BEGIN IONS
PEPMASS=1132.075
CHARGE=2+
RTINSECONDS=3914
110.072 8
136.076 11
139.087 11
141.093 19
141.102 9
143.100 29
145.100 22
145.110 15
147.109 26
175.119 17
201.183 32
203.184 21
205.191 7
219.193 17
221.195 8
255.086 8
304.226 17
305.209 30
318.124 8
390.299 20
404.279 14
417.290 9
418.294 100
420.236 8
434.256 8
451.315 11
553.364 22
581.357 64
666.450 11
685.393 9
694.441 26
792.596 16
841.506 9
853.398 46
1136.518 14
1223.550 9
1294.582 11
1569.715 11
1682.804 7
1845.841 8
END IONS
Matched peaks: [(175.119, "y1 +R"), (853.398, "y7"), (1136.518, "y10 +PAD"), (1223.550, "y11 +S"), (1294.582, "y12 +A"), (1569.715, "y14 +FQ"), (1682.804, "y15 +I"), (1845.841, "y16 +Y"), (418.294, "b1 +[iTRAQ8plex]-L"), (581.357, "b2 +Y"), (694.441, "b3 +I"), (841.506, "b4 +F"), (318.124, "y2-NH3"), (390.299, "a1"), (553.364, "a2"), (666.450, "a3"), (136.076, "immonium Y")]
Proposed peptides:
#1 [iTRAQ8plex]-LYIFQASPADAGQYVC[Carbamidomethyl]R [99%]
Matched intensity: 53%; Backbone bonds with an ion: 9 of 16; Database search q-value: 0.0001; Protein's organism: Homo sapiens; Neutral mass: 2262.135 Da; Residues whose order the peaks leave open: P8-D10, A11-C16

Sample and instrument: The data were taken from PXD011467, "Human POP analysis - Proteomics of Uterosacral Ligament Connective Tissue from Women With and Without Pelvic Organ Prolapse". The material is from Homo sapiens. Digested with trypsin. The instrument in this experiment was Q Exactive.